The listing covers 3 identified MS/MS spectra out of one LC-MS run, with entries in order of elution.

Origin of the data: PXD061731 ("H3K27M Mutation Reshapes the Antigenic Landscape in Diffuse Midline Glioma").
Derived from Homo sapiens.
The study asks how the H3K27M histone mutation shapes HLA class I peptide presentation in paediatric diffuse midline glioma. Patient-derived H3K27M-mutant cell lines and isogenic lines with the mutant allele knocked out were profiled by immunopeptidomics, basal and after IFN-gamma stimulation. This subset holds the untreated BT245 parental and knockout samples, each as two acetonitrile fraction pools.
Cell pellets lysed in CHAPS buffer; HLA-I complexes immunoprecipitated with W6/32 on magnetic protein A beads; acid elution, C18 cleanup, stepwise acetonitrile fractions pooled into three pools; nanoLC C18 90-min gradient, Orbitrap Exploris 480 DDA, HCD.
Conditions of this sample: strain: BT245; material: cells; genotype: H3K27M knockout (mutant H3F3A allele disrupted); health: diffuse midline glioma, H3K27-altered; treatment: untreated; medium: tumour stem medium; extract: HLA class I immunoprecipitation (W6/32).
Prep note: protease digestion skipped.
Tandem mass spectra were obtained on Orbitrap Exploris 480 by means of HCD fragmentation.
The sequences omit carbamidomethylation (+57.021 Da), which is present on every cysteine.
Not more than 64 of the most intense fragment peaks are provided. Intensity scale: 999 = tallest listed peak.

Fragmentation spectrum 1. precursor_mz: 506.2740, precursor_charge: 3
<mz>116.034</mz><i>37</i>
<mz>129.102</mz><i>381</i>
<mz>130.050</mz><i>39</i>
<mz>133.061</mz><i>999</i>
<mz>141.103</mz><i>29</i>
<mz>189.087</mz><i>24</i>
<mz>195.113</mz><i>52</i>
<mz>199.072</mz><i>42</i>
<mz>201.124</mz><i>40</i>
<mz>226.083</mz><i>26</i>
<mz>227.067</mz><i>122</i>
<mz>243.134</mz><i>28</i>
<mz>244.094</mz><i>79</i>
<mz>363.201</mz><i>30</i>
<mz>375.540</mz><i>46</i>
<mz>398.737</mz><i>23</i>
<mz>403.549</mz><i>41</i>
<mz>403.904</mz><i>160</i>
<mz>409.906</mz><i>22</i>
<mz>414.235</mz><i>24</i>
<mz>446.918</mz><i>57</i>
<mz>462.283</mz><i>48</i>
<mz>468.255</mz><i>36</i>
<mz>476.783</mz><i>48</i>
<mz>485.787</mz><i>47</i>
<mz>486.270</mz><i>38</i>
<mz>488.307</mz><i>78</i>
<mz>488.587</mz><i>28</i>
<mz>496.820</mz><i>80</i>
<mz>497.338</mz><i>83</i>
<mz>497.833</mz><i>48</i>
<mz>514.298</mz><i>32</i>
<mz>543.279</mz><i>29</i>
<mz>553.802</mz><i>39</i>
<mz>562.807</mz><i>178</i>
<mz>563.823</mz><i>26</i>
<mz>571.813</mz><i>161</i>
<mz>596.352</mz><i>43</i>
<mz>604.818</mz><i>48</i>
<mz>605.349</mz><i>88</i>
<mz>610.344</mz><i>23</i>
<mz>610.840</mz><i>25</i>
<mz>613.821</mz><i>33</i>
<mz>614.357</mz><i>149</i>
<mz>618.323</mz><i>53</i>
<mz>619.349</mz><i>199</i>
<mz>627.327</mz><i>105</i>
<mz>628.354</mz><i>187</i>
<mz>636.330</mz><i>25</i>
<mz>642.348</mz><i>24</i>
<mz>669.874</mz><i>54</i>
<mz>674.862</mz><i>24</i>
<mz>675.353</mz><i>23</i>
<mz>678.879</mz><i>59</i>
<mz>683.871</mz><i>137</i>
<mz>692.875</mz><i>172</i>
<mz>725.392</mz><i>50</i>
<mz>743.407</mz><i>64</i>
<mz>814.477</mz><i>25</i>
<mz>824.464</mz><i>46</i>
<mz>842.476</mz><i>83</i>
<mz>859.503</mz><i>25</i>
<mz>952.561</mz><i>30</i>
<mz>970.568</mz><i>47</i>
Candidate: ESIRKEVKGDLEN
Probability: 0.98
Interpreted peaks: 116.034 is y1-NH3, 133.061 is y1, 189.087 is a2, 199.072 is b2-H2O, 201.124 is internal SI, 243.134 is internal LE, 244.094 is y2-H2O, 363.201 is b6-H2O++, 414.235 is internal EVKG, 468.255 is b4-H2O, 476.783 is b8-H2O++, 485.787 is b8++, 486.270 is b4, 514.298 is b9++, 562.807 is b10-H2O++, 571.813 is b10++, 596.352 is b5-H2O, 614.357 is b5, 619.349 is b11-H2O++, 628.354 is b11++, 642.348 is y11-NH3++, 683.871 is b12-H2O++, 692.875 is b12++, 725.392 is b6-H2O, 743.407 is b6, 814.477 is a7, 824.464 is b7-H2O, 842.476 is b7, 952.561 is b8-H2O, 970.568 is b8

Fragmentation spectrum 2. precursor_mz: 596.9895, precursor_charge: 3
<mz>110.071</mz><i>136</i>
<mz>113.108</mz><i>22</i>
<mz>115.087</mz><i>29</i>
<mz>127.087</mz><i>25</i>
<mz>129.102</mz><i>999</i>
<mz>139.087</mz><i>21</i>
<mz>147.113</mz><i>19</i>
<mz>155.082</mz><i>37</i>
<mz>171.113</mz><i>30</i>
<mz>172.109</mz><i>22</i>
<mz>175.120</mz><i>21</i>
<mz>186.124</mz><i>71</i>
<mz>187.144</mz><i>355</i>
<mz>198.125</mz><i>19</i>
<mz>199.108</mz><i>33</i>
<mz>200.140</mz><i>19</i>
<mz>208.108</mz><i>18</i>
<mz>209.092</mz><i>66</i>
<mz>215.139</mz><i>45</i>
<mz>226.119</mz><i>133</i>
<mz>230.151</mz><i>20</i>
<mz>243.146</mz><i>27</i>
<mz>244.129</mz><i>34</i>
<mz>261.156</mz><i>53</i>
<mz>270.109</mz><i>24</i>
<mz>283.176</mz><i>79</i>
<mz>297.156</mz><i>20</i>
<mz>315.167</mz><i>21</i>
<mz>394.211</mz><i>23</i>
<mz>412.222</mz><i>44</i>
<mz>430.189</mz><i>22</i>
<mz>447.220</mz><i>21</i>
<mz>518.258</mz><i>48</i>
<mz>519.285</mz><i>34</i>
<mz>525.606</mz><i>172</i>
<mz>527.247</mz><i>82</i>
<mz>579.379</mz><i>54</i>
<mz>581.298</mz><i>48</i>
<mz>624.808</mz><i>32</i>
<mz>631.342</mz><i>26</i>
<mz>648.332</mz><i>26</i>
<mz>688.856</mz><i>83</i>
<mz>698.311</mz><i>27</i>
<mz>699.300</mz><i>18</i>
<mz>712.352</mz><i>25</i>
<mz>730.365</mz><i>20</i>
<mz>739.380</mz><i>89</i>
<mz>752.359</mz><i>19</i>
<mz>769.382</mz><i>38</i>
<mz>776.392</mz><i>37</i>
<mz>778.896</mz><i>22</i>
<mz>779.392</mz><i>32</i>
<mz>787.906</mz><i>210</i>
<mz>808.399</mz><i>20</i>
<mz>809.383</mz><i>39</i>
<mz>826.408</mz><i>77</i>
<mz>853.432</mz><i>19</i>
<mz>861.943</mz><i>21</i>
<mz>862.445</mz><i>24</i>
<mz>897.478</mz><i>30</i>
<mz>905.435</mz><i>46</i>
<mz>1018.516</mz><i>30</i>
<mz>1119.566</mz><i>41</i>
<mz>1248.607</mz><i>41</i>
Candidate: TLPTKETIEQEKRSE
Probability: 0.90
Interpreted peaks: 187.144 is a2, 215.139 is b2, 519.285 is y4, 525.606 is y13+++, 624.808 is y10++, 648.332 is y5, 688.856 is y11++, 739.380 is y12++, 776.392 is y6, 778.896 is y13-H2O++, 779.392 is y13-NH3++, 787.906 is y13++, 905.435 is y7, 1018.516 is y8, 1119.566 is y9, 1248.607 is y10

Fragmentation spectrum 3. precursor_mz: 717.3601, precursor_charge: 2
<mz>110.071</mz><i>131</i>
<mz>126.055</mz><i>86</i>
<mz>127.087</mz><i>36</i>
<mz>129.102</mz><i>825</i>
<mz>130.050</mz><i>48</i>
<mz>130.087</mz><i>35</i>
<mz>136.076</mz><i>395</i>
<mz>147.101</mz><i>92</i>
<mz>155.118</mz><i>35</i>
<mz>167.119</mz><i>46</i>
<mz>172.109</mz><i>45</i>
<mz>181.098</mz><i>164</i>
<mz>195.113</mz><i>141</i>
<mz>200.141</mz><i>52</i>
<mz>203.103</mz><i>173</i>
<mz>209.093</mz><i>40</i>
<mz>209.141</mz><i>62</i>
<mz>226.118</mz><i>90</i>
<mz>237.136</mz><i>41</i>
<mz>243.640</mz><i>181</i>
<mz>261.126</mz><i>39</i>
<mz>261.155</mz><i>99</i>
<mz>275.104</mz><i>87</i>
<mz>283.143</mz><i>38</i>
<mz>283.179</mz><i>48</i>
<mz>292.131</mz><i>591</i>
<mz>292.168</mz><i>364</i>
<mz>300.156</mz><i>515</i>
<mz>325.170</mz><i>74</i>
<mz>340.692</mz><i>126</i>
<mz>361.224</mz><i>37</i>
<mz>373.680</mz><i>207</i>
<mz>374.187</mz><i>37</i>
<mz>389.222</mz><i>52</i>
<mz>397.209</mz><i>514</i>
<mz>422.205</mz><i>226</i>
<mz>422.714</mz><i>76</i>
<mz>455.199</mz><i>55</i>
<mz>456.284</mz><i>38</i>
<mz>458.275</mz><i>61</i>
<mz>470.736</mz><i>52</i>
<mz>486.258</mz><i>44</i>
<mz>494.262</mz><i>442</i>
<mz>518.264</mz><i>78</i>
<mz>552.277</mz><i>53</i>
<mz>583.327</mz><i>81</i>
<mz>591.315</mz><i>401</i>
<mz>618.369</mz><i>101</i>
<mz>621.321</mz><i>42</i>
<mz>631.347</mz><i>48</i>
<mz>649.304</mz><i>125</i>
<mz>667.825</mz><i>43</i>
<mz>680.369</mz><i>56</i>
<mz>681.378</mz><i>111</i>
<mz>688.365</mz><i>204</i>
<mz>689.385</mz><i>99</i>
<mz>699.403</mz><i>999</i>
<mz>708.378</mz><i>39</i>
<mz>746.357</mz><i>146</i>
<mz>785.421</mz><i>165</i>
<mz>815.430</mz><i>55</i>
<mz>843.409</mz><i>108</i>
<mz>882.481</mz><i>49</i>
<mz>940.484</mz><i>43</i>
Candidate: YQYPPPPPPPPPS
Probability: 0.99
Interpreted peaks: 136.076 is imm. Y, 167.119 is internal PP-CO, 195.113 is internal PP, 203.103 is y2, 261.126 is internal YP, 275.104 is b2-NH3, 292.131 is b2, 292.168 is internal PPP, 300.156 is y3, 389.222 is internal PPPP, 397.209 is y4, 455.199 is b3, 494.262 is y5, 583.327 is internal PPPPPP, 591.315 is y6, 649.304 is b5, 688.365 is y7, 746.357 is b6, 785.421 is y8, 843.409 is b7, 882.481 is y9